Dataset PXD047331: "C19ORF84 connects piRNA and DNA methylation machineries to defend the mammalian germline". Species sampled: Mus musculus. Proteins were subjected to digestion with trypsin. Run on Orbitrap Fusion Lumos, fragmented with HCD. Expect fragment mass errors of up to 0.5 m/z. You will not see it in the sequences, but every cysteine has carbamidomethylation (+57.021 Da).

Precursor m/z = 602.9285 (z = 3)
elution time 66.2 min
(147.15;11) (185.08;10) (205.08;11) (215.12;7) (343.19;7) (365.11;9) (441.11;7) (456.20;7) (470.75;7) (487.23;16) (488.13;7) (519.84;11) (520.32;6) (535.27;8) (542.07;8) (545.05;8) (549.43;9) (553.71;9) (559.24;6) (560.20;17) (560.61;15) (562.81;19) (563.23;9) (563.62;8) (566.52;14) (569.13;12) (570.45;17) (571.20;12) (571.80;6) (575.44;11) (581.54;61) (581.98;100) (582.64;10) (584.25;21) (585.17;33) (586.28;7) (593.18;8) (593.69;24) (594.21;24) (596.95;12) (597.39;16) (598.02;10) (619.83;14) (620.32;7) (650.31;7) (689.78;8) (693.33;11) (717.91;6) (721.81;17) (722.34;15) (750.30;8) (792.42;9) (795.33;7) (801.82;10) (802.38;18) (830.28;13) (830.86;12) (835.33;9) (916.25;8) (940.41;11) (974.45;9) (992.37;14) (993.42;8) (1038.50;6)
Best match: M[Oxidation]GCGM[Oxidation]AEFVDKDVTSK (confident)
Calculated mass: 1805.7634 Da
Mass error: +0.1 ppm
Share of listed intensity explained: 23%
Observed mass: 1805.764 Da
Stretches of unproven order: D10-K11, D12-S15
Peak labels:
(147.15;11)[y_1] (185.08;10)[unassigned] (205.08;11)[b_2] (215.12;7)[unassigned] (343.19;7)[unassigned] (365.11;9)[b_3] (441.11;7)[unassigned] (456.20;7)[unassigned] (470.75;7)[unassigned] (487.23;16)[unassigned] (488.13;7)[unassigned] (519.84;11)[y_9^2] (520.32;6)[unassigned] (535.27;8)[unassigned] (542.07;8)[unassigned] (545.05;8)[unassigned] (549.43;9)[y_5] (553.71;9)[unassigned] (559.24;6)[unassigned] (560.20;17)[unassigned] (560.61;15)[unassigned] (562.81;19)[unassigned] (563.23;9)[unassigned] (563.62;8)[unassigned] (566.52;14)[unassigned] (569.13;12)[b_5] (570.45;17)[unassigned] (571.20;12)[unassigned] (571.80;6)[unassigned] (575.44;11)[y_10-H2O^2] (581.54;61)[unassigned] (581.98;100)[unassigned] (582.64;10)[unassigned] (584.25;21)[y_10^2] (585.17;33)[unassigned] (586.28;7)[unassigned] (593.18;8)[unassigned] (593.69;24)[unassigned] (594.21;24)[unassigned] (596.95;12)[p-H2O^3] (597.39;16)[unassigned] (598.02;10)[unassigned] (619.83;14)[y_11^2] (620.32;7)[unassigned] (650.31;7)[unassigned] (689.78;8)[unassigned] (693.33;11)[y_12^2] (717.91;6)[unassigned] (721.81;17)[y_13^2] (722.34;15)[unassigned] (750.30;8)[unassigned] (792.42;9)[y_7] (795.33;7)[unassigned] (801.82;10)[y_14^2] (802.38;18)[unassigned] (830.28;13)[y_15^2] (830.86;12)[unassigned] (835.33;9)[unassigned] (916.25;8)[b_8] (940.41;11)[unassigned] (974.45;9)[unassigned] (992.37;14)[unassigned] (993.42;8)[unassigned] (1038.50;6)[y_9]